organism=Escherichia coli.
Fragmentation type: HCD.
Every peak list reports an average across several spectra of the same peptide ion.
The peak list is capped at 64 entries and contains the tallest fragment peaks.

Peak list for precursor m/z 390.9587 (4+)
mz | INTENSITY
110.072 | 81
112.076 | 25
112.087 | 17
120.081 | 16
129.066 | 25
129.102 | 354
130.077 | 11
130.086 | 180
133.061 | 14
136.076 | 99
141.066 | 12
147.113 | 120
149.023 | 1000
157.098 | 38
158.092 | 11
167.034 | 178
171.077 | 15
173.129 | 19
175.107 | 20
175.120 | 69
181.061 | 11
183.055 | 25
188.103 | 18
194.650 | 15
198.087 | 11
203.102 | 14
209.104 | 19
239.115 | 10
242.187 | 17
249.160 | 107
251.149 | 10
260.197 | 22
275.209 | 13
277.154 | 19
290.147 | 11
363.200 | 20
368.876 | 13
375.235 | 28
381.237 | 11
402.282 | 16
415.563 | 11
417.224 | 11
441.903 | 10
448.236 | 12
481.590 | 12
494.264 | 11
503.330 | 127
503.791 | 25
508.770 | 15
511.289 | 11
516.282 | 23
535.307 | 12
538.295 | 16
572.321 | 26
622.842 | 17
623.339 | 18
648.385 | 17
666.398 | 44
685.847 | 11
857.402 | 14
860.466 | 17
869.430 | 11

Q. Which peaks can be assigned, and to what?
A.
147.113 → y1 +K
275.209 → y2 +K
194.650 → y3++ +L
503.791 → y8++
572.321 → y9++ +H
622.842 → y10++ +T
415.563 → y10+++
203.102 → b2 +TT
129.102 → y1-H2O
130.086 → y1-NH3
175.107 → a2
110.072 → immonium H
112.087 → immonium R-NH3
120.081 → immonium F
623.339 → y10++ iso1

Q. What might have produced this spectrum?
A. TTNTHFRGEELKK
Certainty: 99%
Alternative assignments: -

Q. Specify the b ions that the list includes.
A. b2.

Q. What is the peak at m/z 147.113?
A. m/z 147.113, ion y1, the last residue (K), charge 1+.

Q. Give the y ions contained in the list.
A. y1, y2, y3, y8, y9 and y10.